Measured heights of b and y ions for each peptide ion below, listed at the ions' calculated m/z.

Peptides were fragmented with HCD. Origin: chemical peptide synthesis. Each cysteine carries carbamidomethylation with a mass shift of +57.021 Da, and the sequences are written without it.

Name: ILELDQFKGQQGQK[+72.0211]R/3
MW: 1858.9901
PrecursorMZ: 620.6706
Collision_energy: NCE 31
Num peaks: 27
175.119 30 y1
227.175 62 b2
252.150 1 y3(2+)
280.661 1 y4(2+)
344.690 1 y5(2+)
356.218 17 b3
408.720 1 y6(2+)
501.278 15 y8(2+)
503.294 5 y3
560.315 13 y4
574.812 9 y9(2+)
638.841 7 y10(2+)
650.848 3 b11(2+)
688.374 16 y5
696.355 27 y11(2+)
752.897 54 y12(2+)
816.432 7 y6
817.418 100 y13(2+)
843.446 1 b14(2+)
873.454 34 y7
873.960 42 y14(2+)
1001.549 17 y8
1148.617 4 y9
1172.631 2 b10
1276.676 2 y10
1391.703 1 y11
1504.787 1 y12

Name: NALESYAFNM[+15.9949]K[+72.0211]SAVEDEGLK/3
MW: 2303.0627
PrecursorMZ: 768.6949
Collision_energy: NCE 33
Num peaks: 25
147.113 17 y1
186.087 48 b2
260.197 3 y2
299.171 53 b3
317.218 26 y3
428.214 11 b4
446.261 30 y4
515.246 5 b5
561.288 27 y5
647.813 5 y11(2+)
678.309 4 b6
690.330 46 y6
704.835 4 y12(2+)
749.346 6 b7
778.369 2 y13(2+)
789.399 37 y7
813.888 2 y14(2+)
860.436 50 y8
896.415 4 b8
947.468 100 y9
1147.584 36 y10
1157.493 5 b10
1294.620 8 y11
1408.662 11 y12
1555.731 6 y13

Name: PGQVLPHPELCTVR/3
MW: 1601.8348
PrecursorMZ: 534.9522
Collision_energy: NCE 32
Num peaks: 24
155.081 54 b2
175.119 91 y1
274.187 7 y2
283.140 27 b3
375.235 5 y3
382.208 16 b4
437.726 37 y7(2+)
495.293 35 b5
506.256 27 y8(2+)
534.795 41 b10(2+)
554.782 30 y9(2+)
592.345 8 b6
611.324 16 y10(2+)
648.350 23 y5
660.858 3 y11(2+)
665.335 1 b12(2+)
724.888 8 y12(2+)
729.404 16 b7
753.398 45 y13(2+)
777.392 11 y6
874.445 100 y7
1011.504 6 y8
1108.557 31 y9
1221.641 1 y10

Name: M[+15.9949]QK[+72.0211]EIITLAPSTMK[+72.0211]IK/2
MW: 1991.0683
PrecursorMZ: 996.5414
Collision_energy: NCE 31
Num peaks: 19
147.113 12 y1
260.197 6 y2
276.101 6 b2
460.313 21 y3
476.217 10 b3
581.331 1 y10(2+)
591.353 8 y4
605.260 16 b4
607.328 1 b10(2+)
692.401 10 y5
718.344 4 b5
779.433 5 y6
866.947 1 b14(2+)
876.486 100 y7
947.523 52 y8
1060.607 27 y9
1213.650 1 b10
1300.682 1 b11
1401.729 1 b12

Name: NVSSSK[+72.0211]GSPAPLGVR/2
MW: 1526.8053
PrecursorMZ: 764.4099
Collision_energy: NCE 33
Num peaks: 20
175.119 16 y1
214.119 42 b2
274.187 2 y2
301.151 9 b3
331.209 10 y3
388.183 2 b4
444.293 1 y4
527.306 1 y10(2+)
541.346 29 y5
570.822 1 y11(2+)
612.383 5 y6
675.331 2 b6
709.436 80 y7
732.352 1 b7
796.468 27 y8
853.489 100 y9
1053.605 25 y10
1140.637 29 y11
1227.669 37 y12
1314.701 70 y13

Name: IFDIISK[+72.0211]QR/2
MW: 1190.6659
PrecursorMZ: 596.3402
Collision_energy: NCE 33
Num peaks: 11
175.119 20 y1
261.160 16 b2
303.178 8 y2
376.187 59 b3
489.271 4 b4
503.294 9 y3
590.326 63 y4
703.410 64 y5
816.494 31 y6
931.521 100 y7
1078.589 28 y8

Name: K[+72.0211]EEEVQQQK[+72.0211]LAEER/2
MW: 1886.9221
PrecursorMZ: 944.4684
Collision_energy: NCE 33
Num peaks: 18
175.119 44 y1
304.162 40 y2
330.166 64 b2
433.204 26 y3
459.209 54 b3
504.241 59 y4
588.251 37 b4
617.325 52 y5
687.320 10 b5
817.441 35 y6
943.437 6 b7
1071.495 5 b8
1073.559 51 y8
1201.617 100 y9
1300.686 43 y10
1429.728 21 y11
1558.771 41 y12
1687.813 8 y13

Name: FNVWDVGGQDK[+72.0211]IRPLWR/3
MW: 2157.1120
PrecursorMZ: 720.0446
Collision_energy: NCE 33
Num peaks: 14
175.119 52 y1
262.119 100 b2
286.171 11 y4(2+)
361.187 17 b3
520.822 22 y7(2+)
547.266 5 b4
571.335 13 y4
699.386 54 y11(2+)
748.920 70 y12(2+)
806.434 70 y13(2+)
899.468 63 b15(2+)
899.473 63 y14(2+)
949.008 29 y15(2+)
1340.743 14 y10

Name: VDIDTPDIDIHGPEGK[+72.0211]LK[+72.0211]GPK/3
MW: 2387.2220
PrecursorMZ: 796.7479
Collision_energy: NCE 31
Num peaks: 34
147.113 30 y1
215.103 80 b2
244.166 19 y2
301.187 36 y3
328.187 9 b3
443.214 26 b4
500.787 1 y8(2+)
501.303 18 y4
544.261 16 b5
549.314 4 y9(2+)
577.824 8 y10(2+)
614.387 3 y5
646.354 50 y11(2+)
702.896 19 y12(2+)
759.360 1 b14(2+)
760.409 24 y13(2+)
787.870 14 b15(2+)
814.503 1 y6
816.951 30 y14(2+)
869.425 1 b8
871.525 14 y7
874.465 14 y15(2+)
922.991 100 y16(2+)
973.515 40 y17(2+)
984.452 1 b9
1031.029 44 y18(2+)
1044.528 2 b18(2+)
1087.571 21 y19(2+)
1097.620 20 y9
1145.084 24 y20(2+)
1154.642 69 y10
1291.700 28 y11
1404.785 6 y12
1519.812 5 y13

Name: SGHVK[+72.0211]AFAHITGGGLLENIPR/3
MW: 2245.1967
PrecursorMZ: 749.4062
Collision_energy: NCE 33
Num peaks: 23
175.119 23 y1
272.172 12 y2
282.120 30 b3
381.188 14 b4
400.208 6 b7(2+)
499.299 8 y4
504.257 47 b9(2+)
560.799 6 b10(2+)
581.304 7 b5
628.341 12 y5
639.833 9 b12(2+)
652.341 8 b6
741.425 13 y6
799.410 14 b7
870.447 46 b8
911.531 8 y8
933.515 16 y17(2+)
968.552 12 y9
1007.506 8 b9
1025.574 47 y10
1126.621 100 y11
1239.706 25 y12
1376.765 6 y13